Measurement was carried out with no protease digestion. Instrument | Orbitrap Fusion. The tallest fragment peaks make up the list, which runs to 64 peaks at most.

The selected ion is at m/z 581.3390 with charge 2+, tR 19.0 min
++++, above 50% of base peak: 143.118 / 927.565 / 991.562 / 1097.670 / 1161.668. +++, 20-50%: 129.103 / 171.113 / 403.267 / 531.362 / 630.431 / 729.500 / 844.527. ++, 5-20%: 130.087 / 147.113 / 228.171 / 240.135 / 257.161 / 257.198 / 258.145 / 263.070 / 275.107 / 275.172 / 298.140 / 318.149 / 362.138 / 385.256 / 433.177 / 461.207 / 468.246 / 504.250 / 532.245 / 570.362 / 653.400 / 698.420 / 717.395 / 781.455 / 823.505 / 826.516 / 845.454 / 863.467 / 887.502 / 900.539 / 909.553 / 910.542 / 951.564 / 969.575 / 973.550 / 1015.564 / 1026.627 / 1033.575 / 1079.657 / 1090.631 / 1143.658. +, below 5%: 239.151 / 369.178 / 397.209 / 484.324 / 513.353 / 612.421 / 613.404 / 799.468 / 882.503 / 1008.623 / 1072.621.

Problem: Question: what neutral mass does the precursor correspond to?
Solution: 1160.663 Da, the result of (m/z minus 1.00728) times 2.

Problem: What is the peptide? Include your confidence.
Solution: AVM(ox)DVVKKQK [0.99]

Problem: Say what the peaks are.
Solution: 147.113 (y1); 275.172 (y2); 403.267 (y3); 531.362 (y4); 630.431 (y5); 729.500 (y6); 844.527 (y7); 991.562 (y8); 1090.631 (y9); 171.113 (b2); 318.149 (b3); 433.177 (b4); 532.245 (b5); 887.502 (b8); 1015.564 (b9); 129.103 (y1-18); 130.087 (y1-17); 257.161 (y2-18); 258.145 (y2-17); 385.256 (y3-18); 513.353 (y4-18); 613.404 (y5-17); 826.516 (y7-18); 927.565 (y8-64); 973.550 (y8-18); 1026.627 (y9-64); 1072.621 (y9-18); 369.178 (b4-64); 468.246 (b5-64); 823.505 (b8-64); 951.564 (b9-64); 143.118 (a2); 504.250 (a5); 1161.668 (precursor); 228.171 (int VK); 257.198 (int KK); 263.070 (int M(ox)D); 362.138 (int VM(ox)D); 461.207 (int VM(ox)DV); 484.324 (int VKKQ)

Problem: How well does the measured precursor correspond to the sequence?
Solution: Using the theoretical m/z of 581.3366, one obtains an error of +4.1 ppm.